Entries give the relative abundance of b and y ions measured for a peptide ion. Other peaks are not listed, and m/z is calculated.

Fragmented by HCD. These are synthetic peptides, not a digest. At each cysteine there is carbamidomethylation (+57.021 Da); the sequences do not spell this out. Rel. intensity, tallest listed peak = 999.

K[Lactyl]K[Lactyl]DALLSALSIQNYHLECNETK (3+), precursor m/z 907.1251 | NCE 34
[700.388,270] [b5] [587.304,340] [b4]
[516.266,999] [b3] [401.239,555] [b2]
[248.160,479] [y2] [201.123,441] [b2++]
[147.113,550] [y1]

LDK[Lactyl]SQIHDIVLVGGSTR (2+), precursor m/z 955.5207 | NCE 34
[1481.807,123] [y14] [1433.800,52] [b12]
[1394.775,91] [y13] [1334.731,63] [b11]
[1266.716,331] [y12] [1221.647,145] [b10]
[1153.632,999] [y11] [1122.579,126] [b9]
[1016.573,550] [y10] [1009.495,229] [b8]
[901.547,369] [y9] [898.979,57] [y16++]
[894.468,104] [b7] [841.465,188] [y15++]
[788.462,306] [y8] [757.409,71] [b6]
[741.407,89] [y14++] [689.394,338] [y7]
[644.325,133] [b5] [633.862,19] [y12++]
[577.320,153] [y11++] [576.310,254] [y6]
[516.266,106] [b4] [477.242,462] [y5]
[429.234,302] [b3] [420.220,59] [y4]
[363.199,25] [y3] [276.167,21] [y2]
[229.118,41] [b2] [175.119,127] [y1]

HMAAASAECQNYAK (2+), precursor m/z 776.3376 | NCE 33
[1414.609,268] [y13] [1283.568,718] [y12]
[1212.531,292] [y11] [1171.462,104] [b11]
[1141.494,251] [y10] [1070.457,283] [y9]
[1057.419,78] [b10] [983.425,126] [y8]
[929.360,81] [b9] [912.388,117] [y7]
[783.345,131] [y6] [769.330,202] [b8]
[640.287,90] [b7] [623.315,64] [y5]
[586.235,45] [b11++] [569.250,77] [b6]
[495.256,136] [y4] [482.218,194] [b5]
[411.181,239] [b4] [385.169,41] [b8++]
[381.213,144] [y3] [340.144,286] [b3]
[269.107,999] [b2] [218.150,142] [y2]
[147.113,90] [y1]

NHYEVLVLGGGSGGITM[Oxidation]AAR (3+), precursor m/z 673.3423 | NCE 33
[1340.659,31] [b14] [1163.584,98] [y13]
[1139.584,18] [b11] [1082.563,14] [b10]
[1050.500,441] [y12] [1025.542,64] [b9]
[993.478,166] [y11] [968.520,100] [b8]
[936.457,90] [y10] [879.435,153] [y9]
[855.436,831] [b7] [792.403,408] [y8]
[756.367,999] [b6] [735.382,192] [y7]
[678.360,95] [y6] [643.283,633] [b5]
[642.323,15] [b13++] [582.296,27] [y13++]
[570.296,14] [b11++] [565.276,453] [y5]
[544.215,247] [b4] [541.785,16] [b10++]
[525.753,16] [y12++] [513.274,39] [b9++]
[484.764,35] [b8++] [464.229,99] [y4]
[440.221,27] [y9++] [428.222,101] [b7++]
[415.172,127] [b3] [396.705,26] [y8++]
[378.687,56] [b6++] [368.195,18] [y7++]
[339.684,18] [y6++] [317.193,72] [y3]
[283.142,45] [y5++] [252.109,195] [b2]
[246.156,53] [y2] [175.119,240] [y1]

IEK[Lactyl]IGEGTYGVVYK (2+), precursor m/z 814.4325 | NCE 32
[1514.774,8] [y13] [1385.731,76] [y12]
[1318.689,6] [b12] [1185.615,246] [y11]
[1072.531,704] [y10] [1015.509,77] [y9]
[900.467,2] [b8] [886.467,233] [y8]
[829.445,29] [y7] [799.420,9] [b7]
[757.891,3] [y13++] [742.398,14] [b6]
[741.380,17] [b13++] [728.398,91] [y6]
[693.369,3] [y12++] [613.356,21] [b5]
[565.334,131] [y5] [556.334,28] [b4]
[508.313,35] [y4] [508.258,22] [y9++]
[443.250,999] [b3] [415.226,8] [y7++]
[409.245,205] [y3] [400.213,7] [b7++]
[310.176,203] [y2] [243.134,318] [b2]
[147.113,135] [y1]

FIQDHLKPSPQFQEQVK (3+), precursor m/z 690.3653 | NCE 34
[1428.785,63] [y12] [1315.700,249] [y11]
[1187.605,999] [y10] [1090.553,181] [y9]
[1066.568,158] [b9] [1003.521,625] [y8]
[961.992,62] [b16++] [961.510,65] [y16++]
[912.457,74] [b15++] [906.468,323] [y7]
[904.968,159] [y15++] [882.483,208] [b7]
[848.428,114] [b14++] [840.939,105] [y14++]
[783.425,147] [y13++] [778.409,620] [y6]
[754.388,325] [b6] [719.878,51] [b12++]
[714.896,70] [y12++] [658.354,138] [y11++]
[641.304,278] [b5] [631.341,234] [y5]
[594.306,82] [y10++] [582.314,36] [b10++]
[545.780,51] [y9++] [504.245,72] [b4]
[503.282,195] [y4] [502.264,652] [y8++]
[490.272,28] [b8++] [389.218,64] [b3]
[374.240,109] [y3] [261.160,331] [b2]
[246.181,225] [y2] [147.113,535] [y1]

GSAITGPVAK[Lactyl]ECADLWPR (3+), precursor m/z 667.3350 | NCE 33
[1570.768,29] [y13] [954.525,39] [b10]
[757.399,538] [y6] [754.409,62] [b9]
[686.362,575] [y5] [683.372,59] [b8]
[571.335,663] [y4] [487.251,75] [b6]
[458.251,634] [y3] [430.230,147] [b5]
[379.203,21] [y6++] [329.182,140] [b4]
[286.171,50] [y4++] [272.172,999] [y2]
[216.098,424] [b3] [175.119,366] [y1]
[145.061,78] [b2]

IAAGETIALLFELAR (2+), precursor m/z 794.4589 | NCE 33
[1474.826,86] [y14] [1403.789,430] [y13]
[1332.752,317] [y12] [1275.731,90] [y11]
[1146.688,577] [y10] [1045.641,394] [y9]
[932.556,999] [y8] [861.519,375] [y7]
[748.435,373] [y6] [727.398,52] [b8]
[635.351,274] [y5] [543.277,86] [b6]
[488.283,70] [y4] [359.240,132] [y3]
[313.187,157] [b4] [256.166,55] [b3]
[246.156,60] [y2] [185.128,435] [b2]
[175.119,433] [y1]

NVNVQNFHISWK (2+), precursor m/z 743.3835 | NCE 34
[1158.605,155] [y9] [1066.543,121] [b9]
[953.459,117] [b8] [670.367,79] [y5]
[533.308,78] [y4] [420.224,177] [y3]
[333.192,63] [y2] [328.162,228] [b3]
[214.119,602] [b2] [147.113,999] [y1]